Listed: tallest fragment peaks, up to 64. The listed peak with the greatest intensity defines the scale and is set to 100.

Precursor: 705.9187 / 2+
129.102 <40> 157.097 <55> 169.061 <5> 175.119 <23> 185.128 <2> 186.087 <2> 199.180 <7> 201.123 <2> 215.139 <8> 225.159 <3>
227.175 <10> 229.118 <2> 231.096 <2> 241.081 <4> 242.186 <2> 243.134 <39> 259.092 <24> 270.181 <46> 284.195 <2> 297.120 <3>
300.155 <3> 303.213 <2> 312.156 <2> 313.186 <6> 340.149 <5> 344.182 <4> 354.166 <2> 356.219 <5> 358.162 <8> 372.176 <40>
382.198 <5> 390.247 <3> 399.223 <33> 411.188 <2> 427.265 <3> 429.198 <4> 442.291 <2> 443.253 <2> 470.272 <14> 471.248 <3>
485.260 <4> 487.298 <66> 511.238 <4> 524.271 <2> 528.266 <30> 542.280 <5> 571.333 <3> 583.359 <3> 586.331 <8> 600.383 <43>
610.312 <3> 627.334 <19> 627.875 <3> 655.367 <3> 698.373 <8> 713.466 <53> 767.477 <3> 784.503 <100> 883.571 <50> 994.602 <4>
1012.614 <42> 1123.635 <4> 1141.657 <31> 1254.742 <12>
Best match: [+43.0058]-ILEEVAIIPSKR - 80%
Labelled peaks:
784.50	y7
487.30	y4
157.10	b1
713.47	y6
883.57	y8
270.18	b2
600.38	y5
1012.61	y9
129.10	a1
372.18	LEE internal
243.13	LE internal
399.22	b3
1141.66	y10
528.27	b4
259.09	EE internal
175.12	y1
627.33	b5
470.27	y4-NH3
1254.74	y11
227.18	II internal
698.37	b6
215.14	LE-CO internal
358.16	EEV internal
199.18	II-CO internal
313.19	PSK internal
340.15	EEV-H2O internal
241.08	EE-H2O internal
994.60	y9-H2O
429.20	EEVA internal
471.25	LEEV internal
627.88	y11 2+
767.48	y7-NH3
571.33	y10 2+
390.25	y3
583.36	y5-NH3
300.16	EVA internal
231.10	EE-CO internal
284.20	VAI internal
201.12	EV-CO internal
303.21	y2
354.17	LEE-H2O internal
242.19	a2
185.13	AI internal
229.12	EV internal
442.29	y8 2+

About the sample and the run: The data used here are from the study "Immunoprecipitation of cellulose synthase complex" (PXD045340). In terms of species, the sample is from Arabidopsis thaliana. Sample conditions: material: seedlings; genotype: expressing LTi6b-GFP; treatment: control bait LTi6b-GFP; time: 10 days old; extract: GFP-Trap immunoprecipitation, on-bead trypsin digest. The proteins had been digested by trypsin. Acquisition details: instrument Q Exactive, fragmentation HCD.